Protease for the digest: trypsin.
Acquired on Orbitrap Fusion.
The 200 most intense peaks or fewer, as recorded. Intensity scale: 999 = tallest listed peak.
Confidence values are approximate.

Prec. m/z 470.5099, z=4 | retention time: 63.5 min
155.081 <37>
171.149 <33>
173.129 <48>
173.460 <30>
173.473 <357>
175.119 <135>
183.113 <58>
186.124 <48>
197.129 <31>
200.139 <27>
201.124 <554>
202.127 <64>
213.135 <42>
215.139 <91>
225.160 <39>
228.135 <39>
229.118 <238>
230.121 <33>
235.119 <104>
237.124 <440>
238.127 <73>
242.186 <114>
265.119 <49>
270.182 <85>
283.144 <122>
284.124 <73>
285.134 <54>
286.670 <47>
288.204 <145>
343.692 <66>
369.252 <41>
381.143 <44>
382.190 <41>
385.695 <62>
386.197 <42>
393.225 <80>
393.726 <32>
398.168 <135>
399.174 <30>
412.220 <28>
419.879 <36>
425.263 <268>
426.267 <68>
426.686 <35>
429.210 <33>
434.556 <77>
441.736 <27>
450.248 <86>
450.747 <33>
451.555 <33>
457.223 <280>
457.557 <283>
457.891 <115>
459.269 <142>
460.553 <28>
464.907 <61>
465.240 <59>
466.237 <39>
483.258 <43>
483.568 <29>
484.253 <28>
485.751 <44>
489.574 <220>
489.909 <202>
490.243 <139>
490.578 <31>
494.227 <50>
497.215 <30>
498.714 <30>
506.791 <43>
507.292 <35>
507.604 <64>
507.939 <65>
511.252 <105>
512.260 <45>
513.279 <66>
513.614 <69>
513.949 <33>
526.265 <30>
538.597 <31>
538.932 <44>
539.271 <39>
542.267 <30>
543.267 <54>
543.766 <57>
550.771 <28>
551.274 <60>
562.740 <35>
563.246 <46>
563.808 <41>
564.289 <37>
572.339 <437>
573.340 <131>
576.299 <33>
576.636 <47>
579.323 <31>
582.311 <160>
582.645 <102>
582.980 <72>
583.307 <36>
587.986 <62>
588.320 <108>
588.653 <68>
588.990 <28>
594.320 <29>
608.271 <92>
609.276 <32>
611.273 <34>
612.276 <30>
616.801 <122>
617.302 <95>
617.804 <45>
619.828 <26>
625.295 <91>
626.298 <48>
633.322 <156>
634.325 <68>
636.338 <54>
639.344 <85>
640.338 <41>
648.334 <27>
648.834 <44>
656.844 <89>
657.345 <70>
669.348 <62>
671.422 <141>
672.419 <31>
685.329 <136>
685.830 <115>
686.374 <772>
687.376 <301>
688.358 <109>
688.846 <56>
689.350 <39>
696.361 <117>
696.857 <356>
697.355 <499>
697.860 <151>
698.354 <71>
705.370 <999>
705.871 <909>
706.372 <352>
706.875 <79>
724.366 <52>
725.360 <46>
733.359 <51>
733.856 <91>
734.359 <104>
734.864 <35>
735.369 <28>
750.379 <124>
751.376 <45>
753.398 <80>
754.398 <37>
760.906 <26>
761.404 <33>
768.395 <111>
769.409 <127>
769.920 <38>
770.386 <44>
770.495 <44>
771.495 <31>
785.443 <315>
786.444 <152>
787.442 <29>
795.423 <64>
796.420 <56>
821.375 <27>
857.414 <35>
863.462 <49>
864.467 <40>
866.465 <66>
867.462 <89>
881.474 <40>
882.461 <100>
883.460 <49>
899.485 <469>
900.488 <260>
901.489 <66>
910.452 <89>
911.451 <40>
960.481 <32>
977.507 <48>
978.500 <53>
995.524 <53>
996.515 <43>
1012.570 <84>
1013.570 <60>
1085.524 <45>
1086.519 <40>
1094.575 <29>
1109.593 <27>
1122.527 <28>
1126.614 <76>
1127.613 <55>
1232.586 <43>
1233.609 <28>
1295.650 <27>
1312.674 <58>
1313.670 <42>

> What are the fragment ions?
internal PG	155.081
y1+	175.119
internal NL-CO	200.139
a2+	201.124
a2+ isotope	202.127
y3++	213.135
internal NL	228.135
b2+	229.118
b2+ isotope	230.121
internal LK	242.186
internal PGE	284.124
internal FH	285.134
y4++	286.670
y2+	288.204
y5++	343.692
y6++	393.225
y6++ isotope	393.726
internal PGEN	398.168
internal PGEN isotope	399.174
internal KPGE	412.220
y3+	425.263
y3+ isotope	426.267
y7-NH3++	441.736
y7++	450.248
y7++ isotope	450.747
y8++	506.791
y8++ isotope	507.292
internal PGENL	511.252
internal NFHL	512.260
y13+++	513.279
y13+++ isotope	513.614
y13+++ 2nd isotope	513.949
y9++	563.808
b11-H2O++	588.320
internal PGENLN	625.295
internal PGENLN isotope	626.298
y11-NH3++	648.334
y11++	656.844
y11++ isotope	657.345
y5-NH3+	669.348
y5+	686.374
y5+ isotope	687.376
y12-H2O++	696.361
y12-NH3++	696.857
y12-NH3++ isotope	697.355
y12-NH3++ 2nd isotope	697.860
y12++	705.370
y12++ isotope	705.871
y12++ 2nd isotope	706.372
y12++ 3rd isotope	706.875
y13-NH3++	760.906
y13-NH3++ isotope	761.404
y13++	769.409
y6+	785.443
y6+ isotope	786.444
y6+ 2nd isotope	787.442
b8+	867.462
y15-H2O++	881.474
y7-NH3+	882.461
y7-NH3+ isotope	883.460
y7+	899.485
y7+ isotope	900.488
y7+ 2nd isotope	901.489
y8+	1012.570
y8+ isotope	1013.570
b10+	1094.575
y9-NH3+	1109.593
y9+	1126.614
y9+ isotope	1127.613
y11-NH3+	1295.650
y11+	1312.674
y11+ isotope	1313.670

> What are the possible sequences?
1. VELKPGENLNVNFHLR 99%

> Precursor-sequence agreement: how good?
m/z (calc) = 470.5101; error = -0.4 ppm.

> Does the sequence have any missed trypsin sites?
Count: 0.

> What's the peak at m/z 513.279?
The peak at m/z 513.279 is the ion y13+++, which here means the last 13 residues (KPGENLNVNFHLR), charge 3+.

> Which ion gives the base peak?
The m/z 705.370 peak is y12++, meaning the last 12 residues (PGENLNVNFHLR), charge 2+.